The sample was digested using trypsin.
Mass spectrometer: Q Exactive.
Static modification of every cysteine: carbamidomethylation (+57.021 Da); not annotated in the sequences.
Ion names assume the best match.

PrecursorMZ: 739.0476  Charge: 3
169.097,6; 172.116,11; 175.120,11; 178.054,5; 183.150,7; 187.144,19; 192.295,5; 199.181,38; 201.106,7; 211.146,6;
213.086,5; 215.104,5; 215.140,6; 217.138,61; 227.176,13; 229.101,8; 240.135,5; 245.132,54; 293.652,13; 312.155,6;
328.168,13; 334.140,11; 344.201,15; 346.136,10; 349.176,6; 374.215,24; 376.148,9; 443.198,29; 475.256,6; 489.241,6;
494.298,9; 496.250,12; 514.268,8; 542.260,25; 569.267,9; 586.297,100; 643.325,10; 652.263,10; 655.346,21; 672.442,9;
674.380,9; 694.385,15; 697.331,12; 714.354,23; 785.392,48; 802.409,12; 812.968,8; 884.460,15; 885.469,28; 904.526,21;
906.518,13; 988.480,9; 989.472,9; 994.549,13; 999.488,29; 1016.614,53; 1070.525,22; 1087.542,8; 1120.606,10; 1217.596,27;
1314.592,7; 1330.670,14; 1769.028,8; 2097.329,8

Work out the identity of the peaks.
175.120 y1 | 201.106 internal PM-CO | 213.086 internal PD | 215.104 internal VD | 217.138 a2 | 229.101 internal PM | 245.132 b2 | 293.652 y5++ | 328.168 internal VPM | 334.140 internal FAD | 344.201 b3 | 374.215 y3 | 443.198 internal PMVD | 475.256 internal DVIF | 489.241 y4 | 569.267 y5-NH3 | 586.297 y5 | 655.346 internal PMVDVI | 697.331 y6-NH3 | 714.354 y6 | 785.392 y7 | 884.460 y8 | 999.488 y9 | 1070.525 y10 | 1217.596 y11 | 1330.670 y12

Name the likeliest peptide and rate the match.
1. MIVPMVDVIFADVAQPDQAR (confidence 0.99)

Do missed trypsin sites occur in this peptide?
No site was missed.